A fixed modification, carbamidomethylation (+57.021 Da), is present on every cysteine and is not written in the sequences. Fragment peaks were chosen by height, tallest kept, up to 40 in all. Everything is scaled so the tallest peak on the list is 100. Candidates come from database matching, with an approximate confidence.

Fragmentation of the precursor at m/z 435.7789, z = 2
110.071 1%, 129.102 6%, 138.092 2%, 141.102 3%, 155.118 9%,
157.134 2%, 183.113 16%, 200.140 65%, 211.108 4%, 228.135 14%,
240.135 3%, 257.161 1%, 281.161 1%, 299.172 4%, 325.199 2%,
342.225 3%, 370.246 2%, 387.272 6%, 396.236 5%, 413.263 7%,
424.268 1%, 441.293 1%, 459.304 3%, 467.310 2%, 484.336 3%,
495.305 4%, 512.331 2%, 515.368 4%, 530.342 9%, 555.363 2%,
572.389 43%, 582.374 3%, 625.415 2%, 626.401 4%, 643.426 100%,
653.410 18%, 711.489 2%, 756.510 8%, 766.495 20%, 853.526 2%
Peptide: NLAGKRVL [99%]
Calculated mass: 869.5447 Da
Precursor mass error: -1.7 ppm
Matched intensity: 69%
Backbone bonds with an ion: 5 of 7
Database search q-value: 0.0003
Organism: Caenorhabditis elegans
Precursor neutral mass: 869.543 Da
Order not shown by the fragments: R6-L8
Peak labels:
110.071 1% "none", 129.102 6% "none", 138.092 2% "none", 141.102 3% "none", 155.118 9% "none",
157.134 2% "none", 183.113 16% "none", 200.140 65% "a2+", 211.108 4% "b2-NH3+", 228.135 14% "b2+",
240.135 3% "none", 257.161 1% "int. AGK", 281.161 1% "b3-H2O+", 299.172 4% "b3+", 325.199 2% "none",
342.225 3% "int. GKR", 370.246 2% "y3-NH3+", 387.272 6% "y3+", 396.236 5% "none", 413.263 7% "int. AGKR",
424.268 1% "none", 441.293 1% "int. GKRV", 459.304 3% "none", 467.310 2% "none", 484.336 3% "none",
495.305 4% "none", 512.331 2% "none", 515.368 4% "y4+", 530.342 9% "none", 555.363 2% "y5-NH3+",
572.389 43% "y5+", 582.374 3% "none", 625.415 2% "none", 626.401 4% "y6-NH3+", 643.426 100% "y6+",
653.410 18% "none", 711.489 2% "none", 756.510 8% "y7+", 766.495 20% "none", 853.526 2% "none"

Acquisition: Material from Caenorhabditis elegans was analysed. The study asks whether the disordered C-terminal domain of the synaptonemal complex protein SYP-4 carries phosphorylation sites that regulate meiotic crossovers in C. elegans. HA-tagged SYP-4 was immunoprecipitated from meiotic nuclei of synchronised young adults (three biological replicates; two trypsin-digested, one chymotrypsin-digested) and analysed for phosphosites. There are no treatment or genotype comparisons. Sample details: strain: syp-4::ha(ie29); gfp::cosa-1(meIs8); genotype: HA-tagged SYP-4, GFP-tagged COSA-1; material: meiotic nuclei from germline; time: young adult (48 hours after L1); medium: peptone-enriched nematode growth medium with E. coli OP50; treatment: bait: anti-HA antibody (SYP-4::HA); extract: anti-HA immunoprecipitation, in-gel digestion. Digestion protease: chymotrypsin.